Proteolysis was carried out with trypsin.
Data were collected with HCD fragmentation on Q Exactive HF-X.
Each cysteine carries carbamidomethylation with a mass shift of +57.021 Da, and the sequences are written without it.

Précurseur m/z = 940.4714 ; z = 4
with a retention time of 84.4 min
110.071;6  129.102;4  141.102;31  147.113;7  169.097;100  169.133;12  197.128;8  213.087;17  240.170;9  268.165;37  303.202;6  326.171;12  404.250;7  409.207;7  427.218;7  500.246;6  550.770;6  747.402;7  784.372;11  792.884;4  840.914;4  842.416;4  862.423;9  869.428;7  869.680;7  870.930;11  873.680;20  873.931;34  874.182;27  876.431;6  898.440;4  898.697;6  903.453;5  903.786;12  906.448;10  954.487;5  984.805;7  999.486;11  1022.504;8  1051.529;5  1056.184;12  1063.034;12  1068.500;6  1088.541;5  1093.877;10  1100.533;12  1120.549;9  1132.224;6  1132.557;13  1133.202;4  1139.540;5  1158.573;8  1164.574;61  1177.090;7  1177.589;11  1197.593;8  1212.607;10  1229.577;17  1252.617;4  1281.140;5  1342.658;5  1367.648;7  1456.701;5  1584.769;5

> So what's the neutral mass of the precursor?
By the relation M = (m/z − 1.00728) × 4, M is 3757.856 Da.

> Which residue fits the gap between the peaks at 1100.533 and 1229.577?
A gap of 129.044 fits glutamate (E), residue mass 129.043.

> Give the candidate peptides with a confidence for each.
APVPDLTLEDFHALDK(+114.04)AAGVQNIETHDNTQTGVK (prob. 0.99)

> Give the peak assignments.
169.10: b2, 1164.57: y31 3+, 268.17: b3, 873.93: y31 4+ isotope, 141.10: a2, 874.18: y31 4+ 2nd isotope, 873.68: y31 4+, 1229.58: y11, 213.09: int(PD), 1132.56: y30 3+ isotope, 326.17: int(PDL), 169.13: int(PV-CO), 1100.53: y10, 1056.18: y28 3+, 903.79: y24 3+ isotope, 1063.03: y19 2+, 784.37: y14-NH3 2+, 870.93: y16 2+, 1177.59: y21 2+ isotope, 999.49: y9, 906.45: y17 2+, 1212.61: y22 2+, 1093.88: y29 3+, 1120.55: y20 2+, 240.17: a3, 862.42: y8, 1197.59: y32 3+, 197.13: int(PV), 1022.50: y27 3+, 984.81: y26 3+, 747.40: y7, 427.22: int(PDLT), 404.25: y4, 147.11: y1, 409.21: int(PVPD), 1177.09: y21 2+, 500.25: y9 2+, 303.20: y3, 550.77: y10 2+, 110.07: immonium H, 1132.22: y30 3+, 903.45: y24 3+, 1281.14: y23 2+, 1456.70: y13, 1051.53: b10, 1342.66: y12, 1584.77: y14, 792.88: y14 2+, 842.42: y15 2+, 129.10: y1-H2O